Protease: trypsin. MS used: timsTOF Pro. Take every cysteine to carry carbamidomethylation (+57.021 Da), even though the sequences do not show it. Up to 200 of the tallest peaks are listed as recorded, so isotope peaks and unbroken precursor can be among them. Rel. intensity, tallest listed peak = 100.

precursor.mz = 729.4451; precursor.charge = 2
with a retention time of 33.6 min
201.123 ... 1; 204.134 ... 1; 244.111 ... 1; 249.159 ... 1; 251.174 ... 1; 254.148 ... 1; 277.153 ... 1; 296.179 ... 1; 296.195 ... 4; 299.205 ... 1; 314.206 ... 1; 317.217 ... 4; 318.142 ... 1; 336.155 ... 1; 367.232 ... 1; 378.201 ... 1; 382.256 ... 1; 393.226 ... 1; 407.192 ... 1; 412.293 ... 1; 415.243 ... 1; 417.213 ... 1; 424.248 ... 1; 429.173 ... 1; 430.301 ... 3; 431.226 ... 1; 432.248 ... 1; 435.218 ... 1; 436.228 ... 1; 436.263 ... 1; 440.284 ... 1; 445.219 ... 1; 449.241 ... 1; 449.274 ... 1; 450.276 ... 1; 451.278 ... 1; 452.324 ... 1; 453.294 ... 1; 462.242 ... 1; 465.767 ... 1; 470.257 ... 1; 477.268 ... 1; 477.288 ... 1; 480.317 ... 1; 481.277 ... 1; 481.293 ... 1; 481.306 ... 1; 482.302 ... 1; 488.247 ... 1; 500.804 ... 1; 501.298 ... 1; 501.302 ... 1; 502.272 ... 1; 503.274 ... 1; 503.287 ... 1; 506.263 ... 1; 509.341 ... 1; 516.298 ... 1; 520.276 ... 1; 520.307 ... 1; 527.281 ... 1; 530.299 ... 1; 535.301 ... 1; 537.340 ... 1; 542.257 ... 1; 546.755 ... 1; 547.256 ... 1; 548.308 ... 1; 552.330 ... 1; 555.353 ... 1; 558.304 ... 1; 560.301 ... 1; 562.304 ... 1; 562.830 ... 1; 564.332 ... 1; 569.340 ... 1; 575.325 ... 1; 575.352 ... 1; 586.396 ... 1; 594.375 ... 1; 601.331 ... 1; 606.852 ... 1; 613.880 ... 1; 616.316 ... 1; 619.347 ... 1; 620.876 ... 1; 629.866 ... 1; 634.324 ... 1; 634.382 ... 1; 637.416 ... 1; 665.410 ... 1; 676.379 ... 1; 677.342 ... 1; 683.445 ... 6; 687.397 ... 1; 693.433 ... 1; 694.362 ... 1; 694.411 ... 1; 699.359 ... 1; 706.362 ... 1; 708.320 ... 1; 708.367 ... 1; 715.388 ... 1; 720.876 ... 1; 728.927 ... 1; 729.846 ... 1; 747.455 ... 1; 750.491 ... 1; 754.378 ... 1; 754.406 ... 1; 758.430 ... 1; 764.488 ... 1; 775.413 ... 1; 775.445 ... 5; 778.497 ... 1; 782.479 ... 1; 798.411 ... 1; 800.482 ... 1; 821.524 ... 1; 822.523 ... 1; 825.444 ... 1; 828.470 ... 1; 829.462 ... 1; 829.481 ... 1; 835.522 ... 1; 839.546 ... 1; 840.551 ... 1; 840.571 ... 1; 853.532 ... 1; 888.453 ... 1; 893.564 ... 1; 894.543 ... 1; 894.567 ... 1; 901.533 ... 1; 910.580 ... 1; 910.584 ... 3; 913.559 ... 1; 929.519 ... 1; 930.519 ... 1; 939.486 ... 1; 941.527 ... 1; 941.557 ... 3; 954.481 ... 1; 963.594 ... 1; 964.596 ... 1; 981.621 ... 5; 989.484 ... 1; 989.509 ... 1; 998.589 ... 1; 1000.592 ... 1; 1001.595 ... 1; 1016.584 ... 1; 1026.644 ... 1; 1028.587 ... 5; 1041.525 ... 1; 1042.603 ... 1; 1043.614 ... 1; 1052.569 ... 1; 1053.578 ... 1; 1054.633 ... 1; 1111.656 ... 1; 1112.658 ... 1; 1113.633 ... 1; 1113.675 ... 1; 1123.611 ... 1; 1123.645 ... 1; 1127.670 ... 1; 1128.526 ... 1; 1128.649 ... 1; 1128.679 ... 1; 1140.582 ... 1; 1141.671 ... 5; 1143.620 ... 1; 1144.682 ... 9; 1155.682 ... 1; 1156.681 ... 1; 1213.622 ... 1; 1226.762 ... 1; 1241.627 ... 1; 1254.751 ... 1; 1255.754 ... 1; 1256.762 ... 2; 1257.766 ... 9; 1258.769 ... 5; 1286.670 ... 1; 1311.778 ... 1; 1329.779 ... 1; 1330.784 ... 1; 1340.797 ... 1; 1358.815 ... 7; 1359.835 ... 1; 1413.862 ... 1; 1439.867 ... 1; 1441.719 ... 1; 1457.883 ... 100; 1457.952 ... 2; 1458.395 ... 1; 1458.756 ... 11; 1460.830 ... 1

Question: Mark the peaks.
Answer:
201.12,b2
204.13,y2
254.15,PGV internal
296.20,b3-H2O
299.21,y3-H2O
314.21,b3
317.22,y3
367.23,PGVI internal
378.20,TIY internal
412.29,y4-H2O
430.30,y4
449.24,TIYA internal
449.27,a4
450.28,a4 M+1
462.24,YAAR internal
477.27,b4
480.32,PGVII internal
530.30,b5-H2O
537.34,PGVIIG internal
548.31,b5
562.83,b11-NH3++
564.33,y11-NH3++
586.40,y6
601.33,b6-H2O
619.35,b6
620.88,y12-NH3++
683.45,y7
747.46,a7
775.45,b7
839.55,y8
840.55,y8 M+1
910.58,y9
929.52,b9
930.52,b9 M+1
981.62,y10
1000.59,a10
1028.59,b10
1113.68,a11
1141.67,b11
1144.68,y11
1226.76,a12
1254.75,b12
1255.75,b12 M+1
1257.77,y12
1258.77,y12 M+1
1311.78,b13
1340.80,y13-H2O
1358.82,y13
1457.88,precursor

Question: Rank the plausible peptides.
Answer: VTIYAARPGVIIGK - very high

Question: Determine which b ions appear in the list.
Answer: b2, b3, b4, b5, b6, b7, b9, b10, b11, b12 and b13.

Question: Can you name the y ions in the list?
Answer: y2, y3, y4, y6, y7, y8, y9, y10, y11, y12 and y13.